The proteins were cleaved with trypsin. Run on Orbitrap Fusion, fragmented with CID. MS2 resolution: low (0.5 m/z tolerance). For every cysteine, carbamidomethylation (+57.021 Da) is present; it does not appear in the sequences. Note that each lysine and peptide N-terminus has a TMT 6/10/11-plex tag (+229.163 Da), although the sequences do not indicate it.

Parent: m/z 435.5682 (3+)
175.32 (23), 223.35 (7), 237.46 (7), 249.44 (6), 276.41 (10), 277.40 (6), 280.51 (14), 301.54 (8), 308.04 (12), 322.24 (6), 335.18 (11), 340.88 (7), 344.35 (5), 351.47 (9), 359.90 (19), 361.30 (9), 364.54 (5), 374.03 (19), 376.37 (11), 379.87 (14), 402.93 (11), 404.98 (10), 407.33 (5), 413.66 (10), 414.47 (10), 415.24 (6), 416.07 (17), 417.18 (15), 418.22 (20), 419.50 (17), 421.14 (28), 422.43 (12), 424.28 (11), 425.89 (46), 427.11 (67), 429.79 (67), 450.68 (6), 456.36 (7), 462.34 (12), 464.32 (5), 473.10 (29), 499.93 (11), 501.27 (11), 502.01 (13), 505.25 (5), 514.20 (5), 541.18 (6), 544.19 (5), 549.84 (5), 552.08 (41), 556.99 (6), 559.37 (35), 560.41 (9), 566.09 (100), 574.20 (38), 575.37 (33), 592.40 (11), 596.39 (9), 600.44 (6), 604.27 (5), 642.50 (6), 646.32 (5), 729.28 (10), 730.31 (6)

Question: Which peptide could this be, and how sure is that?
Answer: RSWSPTGER (prob. 0.99)

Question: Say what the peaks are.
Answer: 566.09 = b8 2+ | 429.79 = parent-H2O 3+ | 559.37 = y5 | 473.10 = b6 2+ | 175.32 = y1 | 374.03 = b4 2+ | 280.51 = y5 2+ | 462.34 = y4 | 422.43 = b5 2+ | 501.27 = b7 2+ | 361.30 = y3 | 560.41 = y5 isotope | 456.36 = b2-NH3 | 642.50 = b3-NH3 | 646.32 = y6

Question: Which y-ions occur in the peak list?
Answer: y1, y3, y4, y5 and y6.

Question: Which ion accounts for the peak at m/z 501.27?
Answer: The peak at m/z 501.27 is assigned to b7 2+, which represents the first 7 residues (RSWSPTG), charge 2+.

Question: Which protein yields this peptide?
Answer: Hematopoietic progenitor cell antigen CD34 (Cd34, Q64314), residues 312 to 320.

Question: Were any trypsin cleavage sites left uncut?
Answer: 1, on the C-terminal side of R1.